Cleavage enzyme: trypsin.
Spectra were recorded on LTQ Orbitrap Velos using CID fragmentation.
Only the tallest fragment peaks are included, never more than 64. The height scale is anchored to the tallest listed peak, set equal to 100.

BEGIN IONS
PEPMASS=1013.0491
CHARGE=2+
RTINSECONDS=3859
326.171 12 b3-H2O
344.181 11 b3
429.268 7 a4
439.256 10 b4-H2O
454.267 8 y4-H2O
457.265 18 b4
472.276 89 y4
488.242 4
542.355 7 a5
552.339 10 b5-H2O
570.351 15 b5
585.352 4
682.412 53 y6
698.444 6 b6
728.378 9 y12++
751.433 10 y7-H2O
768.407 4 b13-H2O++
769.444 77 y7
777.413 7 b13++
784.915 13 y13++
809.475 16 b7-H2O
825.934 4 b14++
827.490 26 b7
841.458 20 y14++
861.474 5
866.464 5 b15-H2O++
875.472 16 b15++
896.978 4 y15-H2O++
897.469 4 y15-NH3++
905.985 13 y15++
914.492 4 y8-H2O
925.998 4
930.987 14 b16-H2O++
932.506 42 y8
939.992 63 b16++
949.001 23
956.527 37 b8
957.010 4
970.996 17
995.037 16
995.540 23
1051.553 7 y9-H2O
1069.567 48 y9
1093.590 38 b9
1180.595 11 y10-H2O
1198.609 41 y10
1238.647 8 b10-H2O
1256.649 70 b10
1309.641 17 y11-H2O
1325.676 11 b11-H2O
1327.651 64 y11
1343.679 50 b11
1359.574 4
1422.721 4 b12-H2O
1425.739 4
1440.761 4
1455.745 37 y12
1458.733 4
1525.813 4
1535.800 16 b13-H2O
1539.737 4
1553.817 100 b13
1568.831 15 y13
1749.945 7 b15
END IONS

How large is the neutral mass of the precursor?
That works out to 2024.084 Da: (m/z − 1.00728) × 2.

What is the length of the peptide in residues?
Residues: 17.

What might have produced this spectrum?
LTEILKQ[Deamidated]Q[Deamidated]HYSPLPVEK (confidence 99%)

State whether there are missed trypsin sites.
1, located after K6.

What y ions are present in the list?
y4, y6, y7, y8, y9, y10, y11, y12, y13, y14 and y15.